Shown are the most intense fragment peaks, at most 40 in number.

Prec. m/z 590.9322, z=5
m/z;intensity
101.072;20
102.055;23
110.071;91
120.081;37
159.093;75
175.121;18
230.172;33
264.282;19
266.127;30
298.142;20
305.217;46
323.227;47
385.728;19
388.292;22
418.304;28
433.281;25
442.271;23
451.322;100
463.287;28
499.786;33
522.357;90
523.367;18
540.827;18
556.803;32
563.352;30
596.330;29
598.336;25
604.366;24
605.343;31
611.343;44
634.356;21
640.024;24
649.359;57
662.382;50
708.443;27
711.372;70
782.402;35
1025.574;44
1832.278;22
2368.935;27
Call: (+304.21)-HQTVLDNTEGK(+304.21)NPAEWAK(+304.21) - secure
Mods: a TMTpro tag on the N-terminus, a TMTpro tag on K11 and a TMTpro tag on K18
Calculated mass: 2949.6130 Da
Precursor mass error: +3.9 ppm
Bond coverage: 9 of 17
Neutral mass: 2949.625 Da
Annotation: imm. Q 101.072; imm. E 102.055; imm. H 110.071; imm. W 159.093; internal-PAE 298.142; tag ion 305.217; b4(2+) 385.728; b1 442.271; y1 451.322; b6(2+) 499.786; y2 522.357; b7(2+) 556.803; b11(3+) 611.343; b12(3+) 649.359; y3 708.443

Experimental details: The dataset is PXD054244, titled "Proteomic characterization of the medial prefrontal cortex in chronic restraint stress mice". Sample species: Mus musculus. Recorded for this sample: material: medial prefrontal cortex. The protease used was trypsin. Mass spectrometer: Orbitrap Fusion Lumos.